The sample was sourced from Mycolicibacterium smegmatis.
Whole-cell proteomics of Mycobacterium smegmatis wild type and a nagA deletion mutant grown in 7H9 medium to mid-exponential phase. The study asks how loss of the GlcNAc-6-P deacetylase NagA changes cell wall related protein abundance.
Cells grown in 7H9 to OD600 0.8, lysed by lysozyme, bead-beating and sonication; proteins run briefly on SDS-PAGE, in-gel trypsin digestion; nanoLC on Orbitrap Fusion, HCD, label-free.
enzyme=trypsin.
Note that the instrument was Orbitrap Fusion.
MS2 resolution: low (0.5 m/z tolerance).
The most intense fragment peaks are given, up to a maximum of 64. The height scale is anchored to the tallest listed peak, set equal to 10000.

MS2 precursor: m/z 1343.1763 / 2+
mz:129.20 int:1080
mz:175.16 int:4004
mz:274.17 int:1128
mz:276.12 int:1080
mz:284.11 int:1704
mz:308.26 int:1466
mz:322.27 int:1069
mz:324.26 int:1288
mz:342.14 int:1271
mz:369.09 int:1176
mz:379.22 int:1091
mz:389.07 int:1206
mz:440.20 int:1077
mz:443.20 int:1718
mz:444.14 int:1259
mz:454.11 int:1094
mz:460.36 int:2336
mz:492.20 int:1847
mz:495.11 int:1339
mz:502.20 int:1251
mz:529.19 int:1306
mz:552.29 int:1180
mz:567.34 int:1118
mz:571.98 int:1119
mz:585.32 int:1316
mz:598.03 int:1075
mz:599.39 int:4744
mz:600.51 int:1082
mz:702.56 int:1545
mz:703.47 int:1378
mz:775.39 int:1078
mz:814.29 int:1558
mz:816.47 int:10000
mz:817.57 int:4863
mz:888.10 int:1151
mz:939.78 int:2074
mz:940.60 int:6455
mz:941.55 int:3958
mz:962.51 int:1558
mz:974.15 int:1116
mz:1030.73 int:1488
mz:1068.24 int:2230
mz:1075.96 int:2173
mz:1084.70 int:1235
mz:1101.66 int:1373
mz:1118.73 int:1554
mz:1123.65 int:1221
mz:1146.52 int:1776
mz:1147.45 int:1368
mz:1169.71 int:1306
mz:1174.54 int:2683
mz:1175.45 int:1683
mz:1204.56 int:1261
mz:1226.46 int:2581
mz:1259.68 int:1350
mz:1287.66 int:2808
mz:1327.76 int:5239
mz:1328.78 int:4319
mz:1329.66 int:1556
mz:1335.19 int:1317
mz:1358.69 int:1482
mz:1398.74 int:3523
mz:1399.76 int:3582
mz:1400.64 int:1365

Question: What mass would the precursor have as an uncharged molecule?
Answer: 2684.338 Da. Working: subtract the proton mass 1.00728 from the m/z, then multiply by 2.

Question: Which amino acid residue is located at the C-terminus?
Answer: Arginine (R).

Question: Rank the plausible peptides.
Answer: FSGGTTGLC(cam)VGHIAPEAVDGGPIAFVR
Confidence: 0.99

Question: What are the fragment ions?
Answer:
- y1, 175.16
- y2 or b3-18, 274.17
- y4, 492.20
- y6, 702.56
- y8, 816.47
- y8+i, 817.57
- b10-18, 962.51
- y20-18^2 or y10, 1030.73
- y21^2, 1068.24
- y11, 1101.66
- y22^2, 1118.73
- a12, 1146.52
- b12, 1174.54
- b12+i, 1175.45
- b13, 1287.66
- y13, 1327.76
- y13+i, 1328.78
- b14, 1358.69
- y14, 1398.74
- y14+i, 1399.76

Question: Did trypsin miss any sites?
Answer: There are none.

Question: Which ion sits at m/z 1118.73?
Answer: Ion y22^2 is the peak at m/z 1118.73: the last 22 residues (TGLCVGHIAPEAVDGGPIAFVR), charge 2+.